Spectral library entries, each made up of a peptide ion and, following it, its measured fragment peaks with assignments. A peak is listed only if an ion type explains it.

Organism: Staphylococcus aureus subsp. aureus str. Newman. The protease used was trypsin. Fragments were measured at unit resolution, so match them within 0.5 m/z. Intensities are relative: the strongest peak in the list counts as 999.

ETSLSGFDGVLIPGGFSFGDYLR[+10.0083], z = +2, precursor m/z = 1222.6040
461.39	362	y3
462.31	90	y3 M+1
500.29	86	b5-H2O
557.40	36	b6-H2O
633.31	102	y5
780.49	106	y6
867.42	148	y7
876.48	73	b9-H2O
975.37	273	b10-H2O
976.48	149	b10-H2O M+1
1071.62	246	y9
1088.61	427	b11-H2O
1089.59	283	b11-H2O M+1
1106.64	245	b11
1107.55	282	y21++
1128.70	170	y10
1201.58	999	b12-H2O
1202.76	595	b12-H2O M+1
1338.71	969	y12
1430.79	55	b15
1452.05	301	y13
1452.92	302	y13 M+1
1551.05	41	y14
1608.10	240	y15
1608.99	228	y15 M+1
1723.10	86	y16
1724.21	37	y16 M+1
1812.03	67	b18
Match probability: 0.99

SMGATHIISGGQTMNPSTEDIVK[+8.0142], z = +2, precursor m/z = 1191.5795
367.26	33	y3
482.43	39	y4
567.28	91	b6-H2O
585.30	157	b6
670.42	52	a7
680.33	84	b7-H2O
698.31	438	b7
699.46	88	b7 M+1
783.52	103	a8
793.48	84	b8-H2O
799.50	55	y7
811.42	470	b8
812.34	74	b8 M+1
896.60	673	y8
898.47	184	b9
899.34	53	b9 M+1
937.55	75	b10-H2O
955.69	110	b10
968.08	210	y18++
1010.61	294	y9
1012.49	98	b11
1018.75	130	y19++
1054.12	116	y20++
1082.54	180	y21++
1140.59	162	b12
1141.75	181	y10
1242.79	182	y11
1354.71	175	b14-H2O
1370.73	95	y12
1372.83	305	b14
1373.74	36	b14 M+1
1427.72	237	y13
1428.62	66	y13 M+1
1468.70	71	b15-H2O
1484.76	543	y14
1485.78	95	y14 M+1
1486.82	869	b15
1487.83	61	b15 M+1
1554.73	63	y15-NH3
1571.82	999	y15
1572.83	183	y15 M+1
1652.74	62	b17-H2O
1666.81	67	y16-H2O
1667.68	50	y16-H2O M+1
1684.90	765	y16
1685.82	86	y16 M+1
1771.75	61	b18
1798.01	320	y17
1883.01	42	b19-H2O
1900.98	57	b19
1934.96	127	y18
Match probability: 0.99